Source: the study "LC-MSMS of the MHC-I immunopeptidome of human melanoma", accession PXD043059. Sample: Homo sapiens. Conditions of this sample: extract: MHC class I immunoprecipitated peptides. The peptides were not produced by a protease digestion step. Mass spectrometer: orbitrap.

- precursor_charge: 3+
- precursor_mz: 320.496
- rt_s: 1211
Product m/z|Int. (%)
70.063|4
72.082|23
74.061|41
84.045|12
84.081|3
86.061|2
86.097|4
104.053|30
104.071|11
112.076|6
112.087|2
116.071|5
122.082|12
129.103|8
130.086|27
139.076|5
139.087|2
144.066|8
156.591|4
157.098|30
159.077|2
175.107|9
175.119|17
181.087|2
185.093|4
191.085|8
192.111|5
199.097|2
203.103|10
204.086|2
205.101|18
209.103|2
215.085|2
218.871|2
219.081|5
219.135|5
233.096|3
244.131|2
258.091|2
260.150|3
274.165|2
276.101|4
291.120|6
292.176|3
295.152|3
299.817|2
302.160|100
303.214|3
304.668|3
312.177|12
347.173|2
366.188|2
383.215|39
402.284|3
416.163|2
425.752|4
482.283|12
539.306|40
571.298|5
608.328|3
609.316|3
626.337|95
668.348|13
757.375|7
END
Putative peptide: TTMSGVAHR (99%)
PTMs: none
Chemical formula: C38H66N14O13S
Calculated mass: 958.4654 Da
Matched intensity: 63%
Bonds covered: 7 of 8
Protein: Propionyl-CoA carboxylase beta chain, mitochondrial (PCCB, P05166)
Measured neutral mass: 958.466 Da
Ions assigned: y6 = 626.337; a1 = 74.061; y5 = 539.306; y3 = 383.215; Imm-M = 104.053; int. GV = 157.098; Imm-V = 72.082; int. TM-CO = 205.101; y1 = 175.119; y2 = 312.177; y4 = 482.283; b2 = 203.103; a2 = 175.107; int. GV-CO = 129.103; int. MS-CO = 191.085; y7 = 757.375; y3^2+ = 192.111; int. MS = 219.081; y2^2+ = 156.591; int. MSG = 276.101; b2-H2O = 185.093; int. TM = 233.096; y6-NH3 = 609.316; y6-H2O^2+ = 304.668; y6-H2O = 608.328; y2-NH3 = 295.152; y3-NH3 = 366.188; int. MSG-H2O = 258.091; int. TM-H2O = 215.085; int. AH = 209.103; Imm-R-NH3 = 112.087; int. SGV = 244.131